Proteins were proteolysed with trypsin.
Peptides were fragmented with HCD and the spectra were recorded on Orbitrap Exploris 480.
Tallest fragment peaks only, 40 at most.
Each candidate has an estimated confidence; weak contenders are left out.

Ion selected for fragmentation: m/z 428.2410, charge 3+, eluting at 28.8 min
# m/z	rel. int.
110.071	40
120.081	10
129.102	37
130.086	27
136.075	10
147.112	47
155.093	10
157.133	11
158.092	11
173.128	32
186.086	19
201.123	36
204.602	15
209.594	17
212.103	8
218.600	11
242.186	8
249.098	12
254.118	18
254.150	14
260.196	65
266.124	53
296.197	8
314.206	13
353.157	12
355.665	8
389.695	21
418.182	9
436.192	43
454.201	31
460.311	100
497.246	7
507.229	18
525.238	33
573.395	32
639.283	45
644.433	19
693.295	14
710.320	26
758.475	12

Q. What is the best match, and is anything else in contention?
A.
1. HQSTANAISILK: secure, 99%

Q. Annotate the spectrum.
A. 460.311 -> y4; 260.196 -> y2; 266.124 -> b2; 147.112 -> y1; 639.283 -> b6; 436.192 -> b4-H2O; 110.071 -> imm(H); 129.102 -> y1-H2O; 201.123 -> int. IS; 525.238 -> b5; 573.395 -> y5; 173.128 -> int. IS-CO; 454.201 -> b4; 130.086 -> y1-NH3; 710.320 -> b7; 644.433 -> y6; 186.086 -> int. AN; 507.229 -> b5-H2O; 254.118 -> b5-H2O++; 693.295 -> b7-NH3; 314.206 -> y6-NH3++; 758.475 -> y7; 353.157 -> b3; 249.098 -> b2-NH3; 218.600 -> b4-H2O++; 158.092 -> int. AN-CO; 242.186 -> y2-H2O; 355.665 -> b7++; 497.246 -> a5

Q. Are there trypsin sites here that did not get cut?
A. No missed sites.

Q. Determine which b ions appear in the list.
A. b2, b3, b4, b5, b6 and b7.